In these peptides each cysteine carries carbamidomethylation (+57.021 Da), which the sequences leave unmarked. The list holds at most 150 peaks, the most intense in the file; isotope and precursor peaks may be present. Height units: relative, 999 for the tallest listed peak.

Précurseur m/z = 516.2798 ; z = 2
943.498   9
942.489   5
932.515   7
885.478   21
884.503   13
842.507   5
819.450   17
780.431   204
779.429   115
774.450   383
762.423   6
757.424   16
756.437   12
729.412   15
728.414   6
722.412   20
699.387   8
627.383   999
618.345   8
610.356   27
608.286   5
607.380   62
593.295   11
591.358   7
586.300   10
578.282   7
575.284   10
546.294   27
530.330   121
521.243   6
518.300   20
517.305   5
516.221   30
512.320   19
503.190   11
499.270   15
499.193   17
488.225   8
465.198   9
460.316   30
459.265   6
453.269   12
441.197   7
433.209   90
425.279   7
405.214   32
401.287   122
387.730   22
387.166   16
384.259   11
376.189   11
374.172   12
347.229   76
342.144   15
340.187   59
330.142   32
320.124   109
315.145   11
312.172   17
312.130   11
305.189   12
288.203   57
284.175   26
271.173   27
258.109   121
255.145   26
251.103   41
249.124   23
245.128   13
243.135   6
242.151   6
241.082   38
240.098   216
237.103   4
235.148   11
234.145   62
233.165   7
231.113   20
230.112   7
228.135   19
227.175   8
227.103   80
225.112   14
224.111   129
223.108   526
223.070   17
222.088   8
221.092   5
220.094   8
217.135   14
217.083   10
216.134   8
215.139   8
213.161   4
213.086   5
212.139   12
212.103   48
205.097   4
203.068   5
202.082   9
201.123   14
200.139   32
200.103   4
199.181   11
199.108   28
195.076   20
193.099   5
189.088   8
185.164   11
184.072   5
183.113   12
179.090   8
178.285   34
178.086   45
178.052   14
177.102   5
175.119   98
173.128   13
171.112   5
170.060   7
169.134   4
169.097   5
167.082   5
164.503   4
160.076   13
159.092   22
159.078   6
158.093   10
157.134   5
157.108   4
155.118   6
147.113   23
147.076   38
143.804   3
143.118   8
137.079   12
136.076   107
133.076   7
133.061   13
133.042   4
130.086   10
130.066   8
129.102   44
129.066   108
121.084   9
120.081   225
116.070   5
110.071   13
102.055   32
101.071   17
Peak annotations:
  175.12 y1
  288.20 y2
  401.29 y3
  530.33 y4
  627.38 y5
  774.45 y6
  387.73 y6 2+
  258.11 b2
  157.11 y1-H2O
  158.09 y1-NH3
  271.17 y2-NH3
  384.26 y3-NH3
  512.32 y4-H2O
  610.36 y5-NH3
  305.19 y5-H2O 2+
  756.44 y6-H2O
  757.42 y6-NH3
  884.50 y7-H2O
  885.48 y7-NH3
  240.10 b2-H2O
  241.08 b2-NH3
  387.17 b3-H2O
  102.06 a1
  230.11 a2
  199.11 internal PE-CO
  199.18 internal IL-CO
  215.14 internal EI-CO
  217.14 internal FP-CO
  227.10 internal PE
  227.18 internal IL
  243.14 internal EI
  245.13 internal FP
  340.19 internal PEI
  374.17 internal FPE
  453.27 internal PEIL
  101.07 imm Q
  120.08 imm F
  121.08 imm F isotope
Call: EQFPEILR
Estimated probability: 0.99
Mods: none
Molecular formula: C47H74N12O14
Monoisotopic mass: 1030.5447 Da
Explained intensity: 50%
Bond coverage: 6 of 7
Neutral mass: 1030.545 Da
Order not shown by the fragments: E1-Q2

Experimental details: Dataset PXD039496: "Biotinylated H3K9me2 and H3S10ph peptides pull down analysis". Biological source: Mus musculus. The sample: strain: EGFP-SSC cell line; material: spermatogonial stem cell lysate; treatment: H3K9me2 peptide bait; time: 48 h differentiation co-culture; extract: biotin-streptavidin peptide pull-down, on-bead digest. Enzymatic digestion was performed using trypsin. MS used: Orbitrap Fusion Lumos. Multiply charged fragments may be listed at their singly charged m/z, since the data were charge-deconvoluted.